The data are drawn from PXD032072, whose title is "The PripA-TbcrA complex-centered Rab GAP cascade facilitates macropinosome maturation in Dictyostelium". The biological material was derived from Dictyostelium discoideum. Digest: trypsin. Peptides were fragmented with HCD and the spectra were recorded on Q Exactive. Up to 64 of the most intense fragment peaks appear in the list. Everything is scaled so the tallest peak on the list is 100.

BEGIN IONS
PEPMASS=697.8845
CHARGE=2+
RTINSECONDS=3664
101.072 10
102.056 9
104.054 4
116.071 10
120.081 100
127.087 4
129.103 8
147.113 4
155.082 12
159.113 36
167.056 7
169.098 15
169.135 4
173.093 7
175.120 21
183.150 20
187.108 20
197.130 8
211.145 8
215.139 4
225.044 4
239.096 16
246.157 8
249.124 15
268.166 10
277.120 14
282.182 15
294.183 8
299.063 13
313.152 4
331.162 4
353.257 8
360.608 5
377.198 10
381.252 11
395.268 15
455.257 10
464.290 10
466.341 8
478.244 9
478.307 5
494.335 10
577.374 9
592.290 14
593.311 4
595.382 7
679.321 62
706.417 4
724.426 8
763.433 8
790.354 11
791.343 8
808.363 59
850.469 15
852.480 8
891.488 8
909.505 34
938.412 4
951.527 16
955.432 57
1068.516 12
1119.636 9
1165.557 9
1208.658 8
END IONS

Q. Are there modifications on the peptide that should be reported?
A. No, there is none to report.

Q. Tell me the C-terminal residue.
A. The residue is lysine (K).

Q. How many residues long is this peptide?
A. Residue count: 14.

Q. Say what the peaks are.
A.
- imm. F, 120.081
- a2+, 159.113
- b2+, 187.108
- y9+, 951.527
- y8+, 850.469
- b2-H2O+, 169.098
- y4+, 464.290
- imm. E, 102.056
- y7+, 763.433
- y1-H2O+, 129.103
- y2+, 294.183
- y12+, 1208.658
- b4+, 331.162
- y6+, 706.417
- y1+, 147.113
- b4-H2O+, 313.152

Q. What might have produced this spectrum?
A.
#1 SVSGLTSGIEGLFK: very strong

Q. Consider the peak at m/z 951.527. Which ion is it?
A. The ion y9+ accounts for m/z 951.527: the last 9 residues (TSGIEGLFK), charge 1+.

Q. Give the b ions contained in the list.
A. b2 and b4.